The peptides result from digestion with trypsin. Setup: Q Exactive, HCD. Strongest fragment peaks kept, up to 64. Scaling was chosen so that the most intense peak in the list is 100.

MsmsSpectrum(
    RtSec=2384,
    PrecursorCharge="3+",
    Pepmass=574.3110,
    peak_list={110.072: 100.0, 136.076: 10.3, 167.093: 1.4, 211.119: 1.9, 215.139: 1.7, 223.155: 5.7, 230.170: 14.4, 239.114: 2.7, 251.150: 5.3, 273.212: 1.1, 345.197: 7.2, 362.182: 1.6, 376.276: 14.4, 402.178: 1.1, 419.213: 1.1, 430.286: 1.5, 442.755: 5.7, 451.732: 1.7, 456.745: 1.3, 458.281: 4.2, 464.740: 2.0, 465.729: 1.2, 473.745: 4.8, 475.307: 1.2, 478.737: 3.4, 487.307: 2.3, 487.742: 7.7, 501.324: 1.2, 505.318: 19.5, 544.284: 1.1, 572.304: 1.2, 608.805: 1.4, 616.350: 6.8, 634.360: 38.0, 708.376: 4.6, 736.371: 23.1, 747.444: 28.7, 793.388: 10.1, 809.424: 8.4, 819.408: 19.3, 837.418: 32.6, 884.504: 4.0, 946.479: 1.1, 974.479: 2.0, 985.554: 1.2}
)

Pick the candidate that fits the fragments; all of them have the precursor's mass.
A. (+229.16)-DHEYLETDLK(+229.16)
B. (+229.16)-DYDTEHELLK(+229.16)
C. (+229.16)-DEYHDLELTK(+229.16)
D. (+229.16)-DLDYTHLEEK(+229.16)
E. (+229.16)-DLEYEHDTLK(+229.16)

(+229.16)-DLDYTHLEEK(+229.16), option D. Matched b and y ion counts: 2 for A, 2 for B, 2 for C, 15 for D and 3 for E.

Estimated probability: 99%
Fragment ions: 110.07 imm. H, 634.36 y3, 837.42 b5, 747.44 y4, 736.37 b4, 505.32 y2, 819.41 b5-H2O, 230.17 tag ion, 376.28 y1, 136.08 imm. Y, 809.42 a5, 487.74 b6^2, 345.20 b1, 616.35 y3-H2O, 442.76 y5^2, 223.16 internal-HL-CO, 251.15 internal-HL, 708.38 a4, 458.28 b2, 884.50 y5, 478.74 b6-H2O^2, 239.11 internal-TH, 487.31 y2-H2O, 974.48 b6, 211.12 internal-TH-CO, 430.29 a2, 608.81 b8^2, 985.55 y6, 946.48 a6, 544.28 b7^2, 402.18 internal-YTH